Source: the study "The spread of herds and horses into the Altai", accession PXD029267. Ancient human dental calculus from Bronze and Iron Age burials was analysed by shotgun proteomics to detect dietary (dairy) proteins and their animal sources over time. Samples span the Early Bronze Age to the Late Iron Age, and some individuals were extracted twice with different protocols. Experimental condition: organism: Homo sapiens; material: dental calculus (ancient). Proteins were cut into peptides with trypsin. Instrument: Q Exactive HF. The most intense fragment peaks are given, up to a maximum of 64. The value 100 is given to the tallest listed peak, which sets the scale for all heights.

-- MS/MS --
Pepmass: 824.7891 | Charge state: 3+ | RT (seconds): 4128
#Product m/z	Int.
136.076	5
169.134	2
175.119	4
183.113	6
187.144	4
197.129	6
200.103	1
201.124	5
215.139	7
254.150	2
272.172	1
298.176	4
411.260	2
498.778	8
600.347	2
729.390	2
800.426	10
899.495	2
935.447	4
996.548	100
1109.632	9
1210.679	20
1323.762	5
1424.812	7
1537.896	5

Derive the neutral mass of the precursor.
2471.345 Da, the result of (m/z minus 1.00728) times 3.

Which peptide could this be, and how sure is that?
{"ISAQYTDGVLTLTIPVAEEAKPR": "99%"}

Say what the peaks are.
136.076 Imm-Y, 169.134 internal PV-CO, 175.119 y1, 183.113 b2-H2O, 187.144 internal LT-CO, 197.129 internal PV, 200.103 internal AQ, 201.124 b2, 215.139 internal LT, 254.150 b3-H2O, 272.172 y2, 411.260 internal TIPV, 498.778 y9++, 600.347 y5, 729.390 y6, 800.426 y7, 899.495 y8, 935.447 b9, 996.548 y9, 1109.632 y10, 1210.679 y11, 1323.762 y12, 1424.812 y13, 1537.896 y14